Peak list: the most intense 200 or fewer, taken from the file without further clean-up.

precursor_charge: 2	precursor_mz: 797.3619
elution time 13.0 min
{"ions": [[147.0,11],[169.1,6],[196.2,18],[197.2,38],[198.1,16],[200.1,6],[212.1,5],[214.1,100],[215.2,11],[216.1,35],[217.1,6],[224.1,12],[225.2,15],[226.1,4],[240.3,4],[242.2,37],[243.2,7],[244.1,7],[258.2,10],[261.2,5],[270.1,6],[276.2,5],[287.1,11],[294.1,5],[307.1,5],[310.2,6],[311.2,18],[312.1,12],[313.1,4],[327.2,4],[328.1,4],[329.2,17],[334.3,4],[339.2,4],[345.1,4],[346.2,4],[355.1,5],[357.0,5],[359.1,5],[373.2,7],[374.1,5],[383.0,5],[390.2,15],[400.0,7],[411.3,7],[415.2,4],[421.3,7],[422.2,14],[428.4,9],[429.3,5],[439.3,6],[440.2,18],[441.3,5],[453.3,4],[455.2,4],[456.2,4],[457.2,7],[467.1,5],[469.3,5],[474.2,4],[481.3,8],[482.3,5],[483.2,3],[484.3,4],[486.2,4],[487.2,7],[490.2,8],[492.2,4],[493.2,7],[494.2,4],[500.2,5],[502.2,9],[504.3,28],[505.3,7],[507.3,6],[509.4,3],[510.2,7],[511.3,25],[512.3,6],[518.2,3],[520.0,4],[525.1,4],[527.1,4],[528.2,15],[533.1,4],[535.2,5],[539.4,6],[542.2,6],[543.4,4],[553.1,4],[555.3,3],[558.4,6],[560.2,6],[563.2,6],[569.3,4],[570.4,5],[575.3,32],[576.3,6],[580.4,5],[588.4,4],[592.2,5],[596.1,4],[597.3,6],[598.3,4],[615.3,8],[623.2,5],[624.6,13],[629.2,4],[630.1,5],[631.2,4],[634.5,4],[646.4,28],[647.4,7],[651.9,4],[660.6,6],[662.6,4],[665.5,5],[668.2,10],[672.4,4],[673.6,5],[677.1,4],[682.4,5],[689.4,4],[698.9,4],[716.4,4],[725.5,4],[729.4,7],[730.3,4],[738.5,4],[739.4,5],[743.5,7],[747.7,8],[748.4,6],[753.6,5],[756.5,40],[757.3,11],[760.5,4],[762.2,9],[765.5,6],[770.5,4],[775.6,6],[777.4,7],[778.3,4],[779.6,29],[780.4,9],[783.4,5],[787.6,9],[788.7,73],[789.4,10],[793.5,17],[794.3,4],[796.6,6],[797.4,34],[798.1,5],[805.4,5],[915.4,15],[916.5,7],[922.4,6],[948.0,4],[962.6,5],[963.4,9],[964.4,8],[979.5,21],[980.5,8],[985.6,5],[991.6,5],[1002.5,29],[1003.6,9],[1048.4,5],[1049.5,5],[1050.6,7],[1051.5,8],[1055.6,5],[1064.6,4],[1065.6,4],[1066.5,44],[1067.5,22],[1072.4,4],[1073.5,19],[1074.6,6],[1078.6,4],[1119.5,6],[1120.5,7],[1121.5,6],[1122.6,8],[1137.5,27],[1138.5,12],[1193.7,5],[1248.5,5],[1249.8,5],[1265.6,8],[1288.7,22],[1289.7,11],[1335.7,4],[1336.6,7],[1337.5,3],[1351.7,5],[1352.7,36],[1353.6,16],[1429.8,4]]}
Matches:
#1 QISQASGEM[Oxidation]AANNEK (confidence 0.99)
Modifications: oxidation on M9 | Elemental formula: C62H104N20O27S | Share of listed intensity explained: 43% | Cleavages seen: 13 of 14 | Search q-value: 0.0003 | Order not fixed by the main ion series: Q1-I2
Matched peaks: y1 147.0; y2 276.2; y3 390.2; y4 504.3; y5 575.3; y6 646.4; y7 793.5; y8 922.4; y9 979.5; y10 1066.5; y11 1137.5; y12 1265.6; y13 1352.7; b2 242.2; b3 329.2; b4 457.2; b6 615.3; b7 672.4; y2-H2O 258.2; y11-H2O 1119.5; y11-NH3 1120.5; b2-H2O 224.1; b2-NH3 225.2; b3-H2O 311.2; b4-H2O 439.3; b4-NH3 440.2; b5-NH3 511.3; b6-H2O 597.3; b8-H2O 783.4; b10-NH3 1002.5; b11-NH3 1073.5; a2 214.1; precursor-H2O++ 788.7; b4-NH3 13C 441.3; y4 13C 505.3; b5-NH3 13C 512.3; y5 13C 576.3; y6 13C 647.4; y9 13C 980.5; b10-NH3 13C 1003.6; y10 13C 1067.5; b11-NH3 13C 1074.6; y11-NH3 13C 1121.5; y11 13C 1138.5; y13 13C 1353.6

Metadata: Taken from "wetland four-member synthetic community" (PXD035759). Sample details: organism: Ruminiclostridium cellulolyticum + Desulfovibrio vulgaris + Methanospirillum hungatei + Methanosaeta concilii; strain: H10 + Hildenborough + JF-1 + GP6; material: cells (quad-culture cell pellet); medium: modified VM medium with 10 g/L cellulose. Protease used: trypsin. Instrument and fragmentation method: LTQ Orbitrap Elite, HCD. Fragments were measured at unit resolution, so match them within 0.5 m/z.